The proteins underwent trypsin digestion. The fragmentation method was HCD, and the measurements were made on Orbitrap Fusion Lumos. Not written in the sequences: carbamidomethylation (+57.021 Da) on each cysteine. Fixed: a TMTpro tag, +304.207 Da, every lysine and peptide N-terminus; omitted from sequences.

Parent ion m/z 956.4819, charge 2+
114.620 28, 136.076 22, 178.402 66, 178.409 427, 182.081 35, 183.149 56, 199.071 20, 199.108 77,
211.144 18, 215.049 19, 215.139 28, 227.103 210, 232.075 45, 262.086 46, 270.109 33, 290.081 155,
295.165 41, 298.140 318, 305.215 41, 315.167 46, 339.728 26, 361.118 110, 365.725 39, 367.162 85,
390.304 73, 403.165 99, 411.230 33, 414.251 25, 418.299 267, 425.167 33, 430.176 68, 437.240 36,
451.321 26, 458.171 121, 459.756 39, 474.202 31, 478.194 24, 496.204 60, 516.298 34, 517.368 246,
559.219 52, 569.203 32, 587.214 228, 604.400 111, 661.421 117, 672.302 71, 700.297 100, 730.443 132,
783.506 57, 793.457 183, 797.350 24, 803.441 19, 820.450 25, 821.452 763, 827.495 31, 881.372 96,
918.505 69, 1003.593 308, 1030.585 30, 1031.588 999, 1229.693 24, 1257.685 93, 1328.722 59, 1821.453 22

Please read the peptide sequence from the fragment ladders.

From precursor m/z 956.4819 and charge 2+, the neutral mass comes to 1910.949 Da.

y series read C-terminus first; origin at water plus a proton (19.018):
y1 182.081: +163.063 = Y
y2 295.165: +113.084 = L/I
y? 881.372: +586.207 = residues left unassigned
What is left from the last y ion to MH+: 1030.58 = residues left unassigned

In the b series, reading runs from the N-terminus and begins at a proton (1.007):
b1 418.299: +417.292 = L/I with the terminal +304.21
b2 517.368: +99.069 = V
b3 604.400: +87.032 = S
b4 661.421: +57.021 = G
b5 821.452: +160.031 = C(+57.02)
b6 918.505: +97.053 = P
b7 1031.588: +113.083 = L/I
b9 1257.685: +226.097 = a gap consistent with E + P
b10 1328.722: +71.037 = A

Across the two ladders, b 1328.722 to the complement of y 295.165: 289.08 = a gap consistent with C(+57.02) + E

What the steps support is LVSGCPL(226.097 Da)A(289.08 Da)LY; they leave the rest open. L is written for L/I.

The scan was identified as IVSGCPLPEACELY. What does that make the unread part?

Gap 226.097 -> PE (226.095)
Gap 289.08 -> C(+57.02)E (289.073)
Peptide mass: 1910.944 Da (calculated).

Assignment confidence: near certain
Interpreted peaks:
* 1031.588 = b7
* 821.452 = b5
* 298.140 = int. PEA
* 1003.593 = a7
* 418.299 = b1
* 517.368 = b2
* 587.214 = int. PEACE
* 227.103 = int. PE
* 793.457 = a5
* 290.081 = int. CE
* 458.171 = int. PEAC
* 661.421 = b4
* 604.400 = b3
* 361.118 = int. EAC
* 700.297 = int. PEACEL
* 403.165 = int. CEL
* 881.372 = y7
* 1257.685 = b9
* 199.108 = int. PE-CO
* 390.304 = a1
* 918.505 = b6
* 1328.722 = b10
* 183.149 = int. PL-CO
* 262.086 = int. CE-CO
* 232.075 = int. AC
* 295.165 = y2
* 305.215 = whole tag
* 437.240 = int. PLPE
* 182.081 = y1
* 474.202 = int. ACEL
* 1229.693 = a9
* 136.076 = Imm-Y
* 803.441 = b5-H2O
* 211.144 = int. PL